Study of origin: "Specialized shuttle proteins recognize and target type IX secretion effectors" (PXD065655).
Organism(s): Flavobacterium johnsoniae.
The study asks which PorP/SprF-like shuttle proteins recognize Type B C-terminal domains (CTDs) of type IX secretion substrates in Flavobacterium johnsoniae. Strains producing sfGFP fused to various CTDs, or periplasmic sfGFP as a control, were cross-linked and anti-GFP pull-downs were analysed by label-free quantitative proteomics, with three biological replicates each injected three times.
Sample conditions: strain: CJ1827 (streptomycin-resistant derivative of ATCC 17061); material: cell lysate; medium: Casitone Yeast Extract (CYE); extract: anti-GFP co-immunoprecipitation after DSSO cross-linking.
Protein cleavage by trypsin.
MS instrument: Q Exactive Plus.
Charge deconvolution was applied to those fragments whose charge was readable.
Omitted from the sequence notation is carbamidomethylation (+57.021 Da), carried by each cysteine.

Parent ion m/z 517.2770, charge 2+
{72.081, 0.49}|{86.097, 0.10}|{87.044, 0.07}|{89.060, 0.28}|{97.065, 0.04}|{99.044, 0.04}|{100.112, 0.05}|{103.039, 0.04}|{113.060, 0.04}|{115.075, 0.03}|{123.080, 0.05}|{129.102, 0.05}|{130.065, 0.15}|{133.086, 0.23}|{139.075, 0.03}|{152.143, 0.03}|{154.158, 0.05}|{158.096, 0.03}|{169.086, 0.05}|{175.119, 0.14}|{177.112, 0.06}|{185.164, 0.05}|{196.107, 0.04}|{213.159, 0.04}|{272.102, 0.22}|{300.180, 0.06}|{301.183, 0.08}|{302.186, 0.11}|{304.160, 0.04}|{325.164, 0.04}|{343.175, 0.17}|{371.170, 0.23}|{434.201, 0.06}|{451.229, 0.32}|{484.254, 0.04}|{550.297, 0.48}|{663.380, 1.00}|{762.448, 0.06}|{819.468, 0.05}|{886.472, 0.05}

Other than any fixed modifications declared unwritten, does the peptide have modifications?
Yes. On the peptide: formylation on the N-terminus.

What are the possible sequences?
(+27.99)-WGVLVFER
Estimated confidence: 0.90

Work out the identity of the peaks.
imm(V) 72.081, imm(L/I) 86.097, y1 175.119, VL-CO internal 185.164, VL internal 213.159, b2 272.102, y2 304.160, a3 343.175, b3 371.170, y3-NH3 434.201, y3 451.229, b4 484.254, y4 550.297, y5 663.380, y6 762.448, y7 819.468

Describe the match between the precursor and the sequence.
The theoretical value, m/z 517.2769, yields a relative error of +0.2 ppm.

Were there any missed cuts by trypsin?
None present.

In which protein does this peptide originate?
Conserved repeat domain protein (Fjoh_3952, A5FCV7), residues 3129 to 3136.

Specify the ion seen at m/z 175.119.
The signal at m/z 175.119 is annotated y1: the last residue (R), charge 1+.